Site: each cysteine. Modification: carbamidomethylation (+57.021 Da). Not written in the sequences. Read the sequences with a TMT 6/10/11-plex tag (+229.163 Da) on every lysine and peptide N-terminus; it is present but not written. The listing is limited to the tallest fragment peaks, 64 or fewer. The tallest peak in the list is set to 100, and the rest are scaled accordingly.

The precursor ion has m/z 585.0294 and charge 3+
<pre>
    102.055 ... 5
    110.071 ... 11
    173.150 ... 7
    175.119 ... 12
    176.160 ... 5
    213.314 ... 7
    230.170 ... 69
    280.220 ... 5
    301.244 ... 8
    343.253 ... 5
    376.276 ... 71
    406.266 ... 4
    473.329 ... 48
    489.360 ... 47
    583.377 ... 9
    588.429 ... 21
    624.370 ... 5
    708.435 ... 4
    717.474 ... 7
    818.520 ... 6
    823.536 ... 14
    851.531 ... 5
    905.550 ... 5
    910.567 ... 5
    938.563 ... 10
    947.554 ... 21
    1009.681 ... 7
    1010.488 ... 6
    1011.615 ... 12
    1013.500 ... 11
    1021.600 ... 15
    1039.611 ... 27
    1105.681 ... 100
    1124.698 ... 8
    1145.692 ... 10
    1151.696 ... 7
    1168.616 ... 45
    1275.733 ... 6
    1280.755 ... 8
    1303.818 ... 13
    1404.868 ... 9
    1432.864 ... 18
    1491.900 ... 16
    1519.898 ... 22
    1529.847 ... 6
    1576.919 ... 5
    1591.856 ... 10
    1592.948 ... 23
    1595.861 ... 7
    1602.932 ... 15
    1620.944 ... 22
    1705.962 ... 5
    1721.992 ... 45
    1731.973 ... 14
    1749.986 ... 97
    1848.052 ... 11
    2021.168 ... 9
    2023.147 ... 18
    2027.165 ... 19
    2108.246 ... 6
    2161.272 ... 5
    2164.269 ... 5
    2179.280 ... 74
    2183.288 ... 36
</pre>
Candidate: RPASPISTIQPK
Confidence in the match: strong, 90%
Lower-ranked matches: none
Modifications: only the fixed ones; Molecular formula: C73[13C]8H139N19[15N]2O21; Monoisotopic mass: 1752.0663 Da; Error: +0.0 ppm; Cleavages seen: 5 of 11; Protein match: Complement component C8 gamma chain (C8G, P07360); Position in protein: 28-39; Species: Homo sapiens; Residues the ladder does not order: R1-I6, I9-Q10
Labelled peaks:
376.276,y1
473.329,y2
851.531,b6
938.563,b7
1039.611,b8
1280.755,b10
583.377,y3-H2O
624.370,b4-NH3
1021.600,b8-H2O
823.536,a6
910.567,a7
1011.615,a8
230.170,whole tag

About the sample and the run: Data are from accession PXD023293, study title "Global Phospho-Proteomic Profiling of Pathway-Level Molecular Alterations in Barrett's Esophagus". The analysed material came from Homo sapiens. The sample: material: esophageal biopsy; multiplexed: Barrett's esophagus, paired adjacent normal and non-Barrett's control biopsies. Protein cleavage by trypsin. Instrument = Q Exactive HF-X. Note that fragments of known charge are reported as if singly charged.